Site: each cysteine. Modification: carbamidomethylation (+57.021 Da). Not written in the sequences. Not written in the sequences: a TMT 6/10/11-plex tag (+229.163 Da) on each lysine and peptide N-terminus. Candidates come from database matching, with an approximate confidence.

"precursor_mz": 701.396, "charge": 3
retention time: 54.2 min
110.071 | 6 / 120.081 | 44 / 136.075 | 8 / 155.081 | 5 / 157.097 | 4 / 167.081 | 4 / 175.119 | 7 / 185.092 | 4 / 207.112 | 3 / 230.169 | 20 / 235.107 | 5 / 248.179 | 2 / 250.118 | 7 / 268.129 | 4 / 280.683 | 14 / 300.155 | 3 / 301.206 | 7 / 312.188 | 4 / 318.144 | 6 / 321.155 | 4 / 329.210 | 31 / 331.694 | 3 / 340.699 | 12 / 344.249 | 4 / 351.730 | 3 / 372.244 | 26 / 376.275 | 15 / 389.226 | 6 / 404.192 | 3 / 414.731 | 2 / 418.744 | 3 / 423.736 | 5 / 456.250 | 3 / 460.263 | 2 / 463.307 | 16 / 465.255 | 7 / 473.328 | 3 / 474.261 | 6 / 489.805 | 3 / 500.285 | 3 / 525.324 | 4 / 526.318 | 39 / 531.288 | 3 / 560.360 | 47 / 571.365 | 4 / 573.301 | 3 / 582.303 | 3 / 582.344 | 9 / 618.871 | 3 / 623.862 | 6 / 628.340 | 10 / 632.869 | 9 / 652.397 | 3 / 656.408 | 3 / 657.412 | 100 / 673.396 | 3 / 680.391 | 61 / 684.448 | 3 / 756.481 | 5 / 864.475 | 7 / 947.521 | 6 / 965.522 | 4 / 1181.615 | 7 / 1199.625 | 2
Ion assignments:
376.275	y1
463.307	y2
560.360	y3
280.683	y3 2+
657.412	y4
329.210	y4 2+
756.481	y5
301.206	b1
372.244	b2
526.318	b4
680.391	b6
864.475	b8
965.522	b9
1199.625	b11
947.521	b9-H2O
1181.615	b11-H2O
344.249	a2
652.397	a6
155.081	int PG
157.097	int PS-CO
167.081	int PS-H2O
185.092	int PS
207.112	int FS-CO
235.107	int FS
120.081	F immonium
230.169	tag ion
Proposed sequence: AAPGPGPSTFSFVPPSK, probability 99%
Modifications: only the fixed ones; Theoretical neutral mass: 2101.1614 Da; Explained intensity: 73%; Bonds covered: 12 of 16; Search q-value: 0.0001; Organism: Homo sapiens; Observed mass: 2101.166 Da; Order not fixed by the main ion series: P3-G4, P5-G6, P7-S8, F10-S11

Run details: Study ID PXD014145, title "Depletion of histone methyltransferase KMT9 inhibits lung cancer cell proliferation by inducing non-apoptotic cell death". Taxon: Homo sapiens. Sample conditions: strain: A549; material: cells; time: 3 days after transfection; medium: DMEM with 10% fetal calf serum; mixed conditions: siControl and siKMT9alpha knock-down, 4 replicates each. The digest was prepared with trypsin. Peptides were fragmented with HCD and the spectra were recorded on Q Exactive.